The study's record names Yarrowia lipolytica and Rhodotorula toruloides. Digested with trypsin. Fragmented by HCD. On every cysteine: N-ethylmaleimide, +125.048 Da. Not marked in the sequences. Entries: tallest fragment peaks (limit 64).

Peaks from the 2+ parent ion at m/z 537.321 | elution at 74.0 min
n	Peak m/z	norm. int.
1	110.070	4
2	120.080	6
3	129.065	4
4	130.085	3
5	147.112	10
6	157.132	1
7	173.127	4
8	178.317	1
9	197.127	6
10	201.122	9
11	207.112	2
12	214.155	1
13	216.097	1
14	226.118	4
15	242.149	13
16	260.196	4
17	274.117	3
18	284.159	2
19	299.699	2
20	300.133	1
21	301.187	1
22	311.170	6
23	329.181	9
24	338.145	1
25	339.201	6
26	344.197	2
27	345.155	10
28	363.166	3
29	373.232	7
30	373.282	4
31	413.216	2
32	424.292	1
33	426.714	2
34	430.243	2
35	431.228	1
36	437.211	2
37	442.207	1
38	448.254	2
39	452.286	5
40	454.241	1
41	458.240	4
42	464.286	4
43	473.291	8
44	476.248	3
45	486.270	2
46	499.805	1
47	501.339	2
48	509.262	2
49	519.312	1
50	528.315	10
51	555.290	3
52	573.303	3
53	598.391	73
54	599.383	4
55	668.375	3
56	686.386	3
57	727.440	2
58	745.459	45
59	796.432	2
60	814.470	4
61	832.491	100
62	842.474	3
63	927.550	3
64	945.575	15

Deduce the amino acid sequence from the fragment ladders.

Precursor record: m/z 537.321 | charge 2+ | neutral mass 1072.627 Da.

From the C-terminus, the y series, with water plus one proton (19.018) as its origin:
y1 147.112: +128.094 = K
y2 260.196: +113.084 = L/I
y3 373.282: +113.086 = L/I
y4 501.339: +128.057 = Q
y5 598.391: +97.052 = P
y6 745.459: +147.068 = F
y7 832.491: +87.032 = S
y8 945.575: +113.084 = L/I
Delta (MH+ - last y): 128.06 = a gap consistent with Q, or A + G

b ladder, starting at 1.007 for a proton, read from the N-terminus:
b ion 129.065: +128.058 = a gap consistent with Q, or A + G
b ion 242.149: +113.084 = L/I
b ion 329.181: +87.032 = S
b ion 476.248: +147.067 = F
b ion 573.303: +97.055 = P

The steps fix [128.058 Da]LSFPQLLK, where a mass stands for residues that they leave open. Mass does not tell L from I, so L stands for either.

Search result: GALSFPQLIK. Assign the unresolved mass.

128.058: GA, 128.059 by calculation
The whole peptide comes to 1072.628 Da, against 1072.627 measured.

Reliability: firm
Fragment matches: y7 = 832.49, y5 = 598.39, y6 = 745.46, y8 = 945.58, b3 = 242.15, prec-H2O++ = 528.32, y1 = 147.11, LS internal = 201.12, b4 = 329.18, y8++ = 473.29, y6++ = 373.23, PQL internal = 339.20, b4-H2O = 311.17, F immonium = 120.08, PQLI internal = 452.29, LS-CO internal = 173.13, b5-H2O = 458.24, b2 = 129.07, PQ internal = 226.12, y2 = 260.20, y8-H2O++ = 464.29, y3 = 373.28, b6 = 573.30, b6-H2O = 555.29, y1-NH3 = 130.09, b5 = 476.25, a5 = 448.25, y5++ = 299.70, b8-H2O = 796.43, y4 = 501.34, FPQL internal = 486.27, a3 = 214.16, a4 = 301.19, y9-H2O++ = 499.81